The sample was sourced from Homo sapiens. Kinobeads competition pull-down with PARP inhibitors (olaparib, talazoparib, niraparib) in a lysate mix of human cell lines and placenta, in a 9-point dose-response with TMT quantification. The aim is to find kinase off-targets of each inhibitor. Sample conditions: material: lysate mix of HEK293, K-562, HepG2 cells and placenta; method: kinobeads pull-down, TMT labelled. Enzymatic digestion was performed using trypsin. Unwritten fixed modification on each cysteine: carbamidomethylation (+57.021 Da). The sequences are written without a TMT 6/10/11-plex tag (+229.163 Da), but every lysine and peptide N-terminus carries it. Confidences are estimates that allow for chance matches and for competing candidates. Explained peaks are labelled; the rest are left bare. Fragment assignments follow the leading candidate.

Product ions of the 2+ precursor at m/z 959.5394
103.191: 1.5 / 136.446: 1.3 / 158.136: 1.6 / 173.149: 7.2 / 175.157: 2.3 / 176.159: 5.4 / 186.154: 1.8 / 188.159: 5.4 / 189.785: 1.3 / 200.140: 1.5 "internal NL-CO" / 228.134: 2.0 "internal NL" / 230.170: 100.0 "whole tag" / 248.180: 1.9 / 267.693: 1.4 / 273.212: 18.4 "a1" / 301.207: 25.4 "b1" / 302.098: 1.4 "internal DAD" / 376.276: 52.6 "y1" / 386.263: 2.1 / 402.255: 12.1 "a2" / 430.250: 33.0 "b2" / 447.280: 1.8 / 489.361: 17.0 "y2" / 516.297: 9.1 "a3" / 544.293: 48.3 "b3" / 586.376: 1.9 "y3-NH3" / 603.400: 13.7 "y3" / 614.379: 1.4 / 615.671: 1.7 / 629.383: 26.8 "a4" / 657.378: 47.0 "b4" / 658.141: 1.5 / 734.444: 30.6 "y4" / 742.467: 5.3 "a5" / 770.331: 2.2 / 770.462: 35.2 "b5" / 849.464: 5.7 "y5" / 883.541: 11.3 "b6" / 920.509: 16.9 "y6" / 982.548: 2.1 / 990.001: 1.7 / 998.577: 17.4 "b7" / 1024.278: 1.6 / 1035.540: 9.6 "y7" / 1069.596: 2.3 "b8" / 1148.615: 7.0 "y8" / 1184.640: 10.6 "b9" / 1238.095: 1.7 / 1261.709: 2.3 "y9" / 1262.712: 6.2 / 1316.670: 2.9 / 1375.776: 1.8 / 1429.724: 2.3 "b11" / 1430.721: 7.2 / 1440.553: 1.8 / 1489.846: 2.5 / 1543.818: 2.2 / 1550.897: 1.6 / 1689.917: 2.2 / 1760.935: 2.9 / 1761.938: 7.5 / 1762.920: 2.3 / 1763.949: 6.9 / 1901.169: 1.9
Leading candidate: AENLLLDADMNIK (prob. 0.99)
PTMs: only the fixed ones | Explained intensity: 85% | Observed mass: 1917.064 Da | Order not shown by the fragments: none